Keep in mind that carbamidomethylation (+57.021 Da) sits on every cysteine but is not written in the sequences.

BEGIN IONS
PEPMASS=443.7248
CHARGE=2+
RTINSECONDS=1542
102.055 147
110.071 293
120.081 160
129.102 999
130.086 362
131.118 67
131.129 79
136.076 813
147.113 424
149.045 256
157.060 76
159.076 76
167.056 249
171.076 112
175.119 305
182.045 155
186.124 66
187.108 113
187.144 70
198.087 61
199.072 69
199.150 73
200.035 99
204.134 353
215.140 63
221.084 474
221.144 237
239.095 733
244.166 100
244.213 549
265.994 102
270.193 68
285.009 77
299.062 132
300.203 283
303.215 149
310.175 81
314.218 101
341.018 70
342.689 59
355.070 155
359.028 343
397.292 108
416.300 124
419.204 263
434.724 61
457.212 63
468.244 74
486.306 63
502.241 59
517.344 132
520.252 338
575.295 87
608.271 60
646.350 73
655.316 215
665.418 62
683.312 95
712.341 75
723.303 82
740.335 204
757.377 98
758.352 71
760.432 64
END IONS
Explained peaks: y(1) 147.113; y(2) 204.134; y(4) 468.244; b(3) 419.204; b(4) 520.252; b(5) 683.312; b(6) 740.335; y(1)-H2O 129.102; y(1)-NH3 130.086; y(2)-H2O 186.124; y(2)-NH3 187.108; b(4)-H2O 502.241; b(6)-NH3 723.303; a(5) 655.316; a(6) 712.341; p-H2O²⁺ 434.724; Imm-F 120.081; Imm-Y 136.076
Peptide candidates: {"RFDTYGK": 0.95}
PTMs: none
Calculated monoisotopic mass: 885.4345 Da
Explained intensity: 41%
Bonds covered: 4 of 6
Organism: Entamoeba histolytica
Observed mass: 885.435 Da
Residues the ladder does not order: R1-D3

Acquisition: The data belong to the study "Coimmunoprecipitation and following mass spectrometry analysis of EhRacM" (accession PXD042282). The sample analysed here came from Entamoeba histolytica HM-1:IMSS. Conditions of this sample: strain: HM-1:IMSS; material: trophozoites; genotype: HA-EhRacM overexpression; treatment: DSP crosslinking; medium: BIS medium; extract: anti-HA co-immunoprecipitation eluate. The sample was digested using trypsin. MS used: Orbitrap Fusion Lumos.